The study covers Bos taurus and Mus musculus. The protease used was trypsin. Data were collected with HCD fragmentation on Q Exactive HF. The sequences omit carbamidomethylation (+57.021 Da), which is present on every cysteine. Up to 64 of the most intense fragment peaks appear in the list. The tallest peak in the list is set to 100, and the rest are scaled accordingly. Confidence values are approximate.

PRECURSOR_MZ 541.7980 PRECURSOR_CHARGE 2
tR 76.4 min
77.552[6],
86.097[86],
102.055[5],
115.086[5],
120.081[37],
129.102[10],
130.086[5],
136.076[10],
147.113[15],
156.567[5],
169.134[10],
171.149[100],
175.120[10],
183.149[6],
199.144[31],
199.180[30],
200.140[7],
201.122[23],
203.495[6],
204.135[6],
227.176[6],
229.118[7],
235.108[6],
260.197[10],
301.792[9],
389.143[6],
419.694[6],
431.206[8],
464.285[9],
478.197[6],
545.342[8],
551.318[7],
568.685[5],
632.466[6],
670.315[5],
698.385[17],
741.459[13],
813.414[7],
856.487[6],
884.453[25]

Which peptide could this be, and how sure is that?
1. VVADFSGFLK, 99%

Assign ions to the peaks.
147.113 -> y1; 260.197 -> y2; 464.285 -> y4; 551.318 -> y5; 698.385 -> y6; 813.414 -> y7; 884.453 -> y8; 199.144 -> b2; 129.102 -> y1-H2O; 130.086 -> y1-NH3; 171.149 -> a2; 235.108 -> internal-FS; 86.097 -> immonium L/I; 120.081 -> immonium F

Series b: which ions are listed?
b2.

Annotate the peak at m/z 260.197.
mz=260.197; ion=y2; description=the last 2 residues (LK), charge 1+

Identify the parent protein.
Long-chain-fatty-acid--CoA ligase 6 (Acsl6, Q91WC3, Mus musculus), residues 293 to 302 (other genes whose proteins hold it: 1).

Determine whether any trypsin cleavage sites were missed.
There are none.